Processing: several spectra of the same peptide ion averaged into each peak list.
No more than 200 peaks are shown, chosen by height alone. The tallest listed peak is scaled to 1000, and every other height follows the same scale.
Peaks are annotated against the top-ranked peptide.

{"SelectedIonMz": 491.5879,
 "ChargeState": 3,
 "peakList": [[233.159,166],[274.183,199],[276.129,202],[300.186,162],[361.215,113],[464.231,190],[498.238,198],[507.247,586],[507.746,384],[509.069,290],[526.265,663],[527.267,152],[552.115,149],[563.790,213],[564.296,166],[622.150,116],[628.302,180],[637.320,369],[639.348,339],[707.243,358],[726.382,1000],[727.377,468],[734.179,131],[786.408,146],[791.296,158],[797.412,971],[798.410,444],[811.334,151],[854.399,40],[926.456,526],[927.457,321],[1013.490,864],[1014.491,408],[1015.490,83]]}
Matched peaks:
- 726.382: y6
- 797.412: y7
- 1013.490: y9
- 526.265: y4
- 507.247: y9^2
- 926.456: y8
- 727.377: y6 13C
- 798.410: y7 13C
- 1014.491: y9 13C
- 507.746: y9^2 13C
- 637.320: y11^2
- 639.348: y5
- 927.457: y8 13C
- 563.790: y10^2
- 276.129: int. GAF
- 274.183: y2
- 498.238: y9-H2O^2
- 564.296: y10^2 13C
- 527.267: y4 13C
- 1015.490: y9 13C2
Best match: AGAFLSEASLHDVR, probability 99%
Mods: none; Elemental formula: C64H101N19O21; Monoisotopic mass: 1471.7419 Da; Bonds covered: 9 of 13; Order not fixed by the main ion series: A1-A3, H11-D12, V13-R14

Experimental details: Organism(s): Zea mays. The fragments were produced by CID.